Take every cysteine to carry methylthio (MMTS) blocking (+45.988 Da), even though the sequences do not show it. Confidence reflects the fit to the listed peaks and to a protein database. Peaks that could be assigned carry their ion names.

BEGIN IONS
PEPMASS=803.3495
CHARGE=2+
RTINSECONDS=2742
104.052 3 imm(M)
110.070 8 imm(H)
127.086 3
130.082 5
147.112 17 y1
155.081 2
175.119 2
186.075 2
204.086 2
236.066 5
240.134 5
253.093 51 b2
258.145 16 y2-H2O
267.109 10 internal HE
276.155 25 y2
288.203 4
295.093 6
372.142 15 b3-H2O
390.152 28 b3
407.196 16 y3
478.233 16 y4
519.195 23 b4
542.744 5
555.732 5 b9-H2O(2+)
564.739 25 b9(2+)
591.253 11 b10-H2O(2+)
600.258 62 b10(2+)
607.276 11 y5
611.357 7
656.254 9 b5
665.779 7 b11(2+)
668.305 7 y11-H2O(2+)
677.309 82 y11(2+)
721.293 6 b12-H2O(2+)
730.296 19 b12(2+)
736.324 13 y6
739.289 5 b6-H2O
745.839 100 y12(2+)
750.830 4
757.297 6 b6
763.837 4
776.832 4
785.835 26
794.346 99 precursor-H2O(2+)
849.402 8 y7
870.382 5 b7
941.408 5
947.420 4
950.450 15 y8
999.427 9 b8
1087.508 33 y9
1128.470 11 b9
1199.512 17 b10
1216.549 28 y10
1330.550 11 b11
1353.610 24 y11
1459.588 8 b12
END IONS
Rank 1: DHHEHTLEEAMEK - 99%
Mods: none
Formula: C66H100N20O25S
Explained intensity: 90%
Organism: Heligmosomoides polygyrus
Measured neutral mass: 1604.684 Da

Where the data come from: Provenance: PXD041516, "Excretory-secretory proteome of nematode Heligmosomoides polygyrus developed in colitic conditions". The sample was taken from Heligmosomoides polygyrus bakeri. Conditions of this sample: material: excretory-secretory products; time: L4 stage (6 days post infection). Digestion of the proteins employed trypsin. Which instrument? LTQ Orbitrap Elite.